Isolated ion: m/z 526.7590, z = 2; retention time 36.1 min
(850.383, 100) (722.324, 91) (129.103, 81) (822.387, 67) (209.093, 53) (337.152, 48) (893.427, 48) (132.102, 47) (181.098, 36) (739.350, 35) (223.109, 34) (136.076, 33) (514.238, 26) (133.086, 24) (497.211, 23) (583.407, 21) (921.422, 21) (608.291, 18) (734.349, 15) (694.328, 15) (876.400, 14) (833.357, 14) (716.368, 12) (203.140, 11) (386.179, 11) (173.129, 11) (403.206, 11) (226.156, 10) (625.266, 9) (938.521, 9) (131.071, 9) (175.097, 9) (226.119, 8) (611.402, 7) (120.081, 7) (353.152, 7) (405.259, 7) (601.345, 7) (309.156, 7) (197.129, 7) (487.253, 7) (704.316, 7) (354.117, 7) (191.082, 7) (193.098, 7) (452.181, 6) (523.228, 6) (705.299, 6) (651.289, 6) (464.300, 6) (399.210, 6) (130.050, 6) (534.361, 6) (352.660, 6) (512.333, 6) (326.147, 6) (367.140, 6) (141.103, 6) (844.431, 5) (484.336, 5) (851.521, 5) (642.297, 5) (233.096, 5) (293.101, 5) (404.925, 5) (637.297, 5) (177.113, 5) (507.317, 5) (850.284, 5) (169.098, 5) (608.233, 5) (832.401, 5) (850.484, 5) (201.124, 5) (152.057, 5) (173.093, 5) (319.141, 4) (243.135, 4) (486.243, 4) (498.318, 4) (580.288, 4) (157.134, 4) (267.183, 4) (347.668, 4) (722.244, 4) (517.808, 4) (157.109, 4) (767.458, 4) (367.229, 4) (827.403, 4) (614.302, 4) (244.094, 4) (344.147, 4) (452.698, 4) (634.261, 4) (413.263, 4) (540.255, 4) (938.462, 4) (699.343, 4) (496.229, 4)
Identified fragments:
  132.10 y1
  181.10 a2
  191.08 b2-H2O
  203.14 y2
  209.09 b2
  309.16 a3
  319.14 b3-H2O
  337.15 b3
  352.66 b6-H2O^2
  353.15 b6-NH3^2
  386.18 internal DRN
  399.21 internal RNQ
  452.18 b4
  452.70 b8-NH3^2
  514.24 internal QDRN
  601.35 y5
  694.33 a6
  699.34 y6-NH3
  704.32 b6-H2O
  705.30 b6-NH3
  716.37 y6
  722.32 b6
  739.35 internal PQDRNQ
  822.39 a7
  827.40 y7-NH3
  833.36 b7-NH3
  844.43 y7
  850.38 b7
  893.43 a8
  921.42 b8
Best match: [Gln->pyro-Glu]-QPQDRNQAL (almost certain, 99%)
PTMs: cyclisation to pyroglutamate on the N-terminus; Chemical formula: C43H69N15O16; Calculated mass: 1051.5047 Da; Precursor mass error: -1.2 ppm; Bond coverage: 6 of 8; Organism: Homo sapiens; Observed mass: 1051.503 Da

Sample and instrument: Origin (species): Homo sapiens. The sample: material: lung tumor tissue; clinical group: non-small cell lung carcinoma; extract: MHC class I immunoprecipitation (W6/32), eluted peptides. Peptides analyzed as is, no protease digest. Instrument: orbitrap.